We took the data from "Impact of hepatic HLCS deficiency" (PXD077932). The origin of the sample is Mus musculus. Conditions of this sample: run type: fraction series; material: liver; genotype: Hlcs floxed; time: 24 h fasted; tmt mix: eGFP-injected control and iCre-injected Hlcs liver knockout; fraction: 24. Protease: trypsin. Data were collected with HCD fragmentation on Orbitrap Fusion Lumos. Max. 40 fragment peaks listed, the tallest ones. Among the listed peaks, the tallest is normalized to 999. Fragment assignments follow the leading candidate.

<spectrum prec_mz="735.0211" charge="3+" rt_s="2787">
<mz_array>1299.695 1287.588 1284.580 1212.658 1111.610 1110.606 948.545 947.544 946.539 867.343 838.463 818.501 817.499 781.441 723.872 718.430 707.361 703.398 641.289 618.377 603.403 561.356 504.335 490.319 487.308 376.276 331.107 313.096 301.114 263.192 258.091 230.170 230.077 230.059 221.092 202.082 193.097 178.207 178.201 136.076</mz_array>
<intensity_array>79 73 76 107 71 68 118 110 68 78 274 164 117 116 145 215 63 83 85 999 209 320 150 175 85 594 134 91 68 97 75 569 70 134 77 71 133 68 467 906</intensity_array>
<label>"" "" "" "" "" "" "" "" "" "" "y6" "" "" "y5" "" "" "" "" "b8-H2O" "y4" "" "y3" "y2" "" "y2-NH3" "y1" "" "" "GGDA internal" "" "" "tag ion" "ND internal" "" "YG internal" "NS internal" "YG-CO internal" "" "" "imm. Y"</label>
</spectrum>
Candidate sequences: {"IGGDAGTSLNSNDYGYGGQK[TMT6plex]": "highly likely"}
Mods: a TMT 6/10/11-plex tag on K20 | Calculated monoisotopic mass: 2202.0392 Da | Intensity explained: 59% | Bonds covered: 6 of 19 | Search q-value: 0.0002 | From protein: Far upstream element-binding protein 1 (Fubp1, Q91WJ8) | Location: 41-60 | Taxon: Mus musculus | Order not fixed by the main ion series: I1-Y14